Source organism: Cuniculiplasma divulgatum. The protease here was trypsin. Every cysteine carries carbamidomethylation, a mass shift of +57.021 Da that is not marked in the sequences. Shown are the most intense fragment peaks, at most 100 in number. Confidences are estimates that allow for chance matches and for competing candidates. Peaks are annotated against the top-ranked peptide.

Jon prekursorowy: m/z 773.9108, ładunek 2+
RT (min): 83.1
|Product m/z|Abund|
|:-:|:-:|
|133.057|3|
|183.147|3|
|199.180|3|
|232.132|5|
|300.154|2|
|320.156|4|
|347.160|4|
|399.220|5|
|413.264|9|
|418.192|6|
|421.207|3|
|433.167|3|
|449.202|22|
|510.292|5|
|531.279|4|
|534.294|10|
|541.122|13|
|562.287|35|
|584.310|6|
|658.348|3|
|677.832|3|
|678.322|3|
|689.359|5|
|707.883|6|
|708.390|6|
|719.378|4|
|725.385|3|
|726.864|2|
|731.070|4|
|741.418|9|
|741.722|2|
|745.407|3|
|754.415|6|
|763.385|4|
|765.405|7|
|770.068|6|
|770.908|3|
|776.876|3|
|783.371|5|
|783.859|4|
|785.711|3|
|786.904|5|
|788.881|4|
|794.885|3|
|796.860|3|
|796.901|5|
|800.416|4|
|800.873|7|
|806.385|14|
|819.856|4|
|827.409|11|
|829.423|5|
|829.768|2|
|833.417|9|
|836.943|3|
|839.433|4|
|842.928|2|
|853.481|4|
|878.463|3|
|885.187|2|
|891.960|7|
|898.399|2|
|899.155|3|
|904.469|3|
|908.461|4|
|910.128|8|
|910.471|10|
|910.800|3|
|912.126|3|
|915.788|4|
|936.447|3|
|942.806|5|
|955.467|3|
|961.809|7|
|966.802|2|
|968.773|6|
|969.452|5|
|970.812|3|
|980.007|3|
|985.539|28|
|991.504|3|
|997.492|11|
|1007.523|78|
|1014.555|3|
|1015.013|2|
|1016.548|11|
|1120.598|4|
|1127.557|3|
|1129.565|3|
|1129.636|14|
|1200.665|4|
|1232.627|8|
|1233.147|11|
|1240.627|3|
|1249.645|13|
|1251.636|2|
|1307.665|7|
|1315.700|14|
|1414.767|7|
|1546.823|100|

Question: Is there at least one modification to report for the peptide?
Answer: No.

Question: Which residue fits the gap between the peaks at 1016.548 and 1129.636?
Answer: The step is 113.088; leucine or isoleucine (L/I) has residue mass 113.084 and matches it.

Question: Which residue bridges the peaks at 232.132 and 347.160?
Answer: The gap is 115.028, which matches aspartate (D), residue mass 115.027.

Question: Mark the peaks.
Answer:
m/z 232.132: y2
m/z 347.160: y3
m/z 418.192: y4
m/z 531.279: y5
m/z 741.418: y7
m/z 985.539: y9
m/z 320.156: b3
m/z 449.202: b4
m/z 562.287: b5
m/z 1016.548: b9
m/z 1129.636: b10
m/z 1200.665: b11
m/z 1315.700: b12
m/z 1414.767: b13
m/z 421.207: a4
m/z 534.294: a5
m/z 765.405: prec-17^2
m/z 1546.823: prec
m/z 300.154: IAD internal
m/z 510.292: PIIAD internal

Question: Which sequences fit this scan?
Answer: YGVEIPFPIIADVN
Match confidence: 0.99

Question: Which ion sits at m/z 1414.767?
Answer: m/z 1414.767 represents b13, namely the first 13 residues (YGVEIPFPIIADV), charge 1+.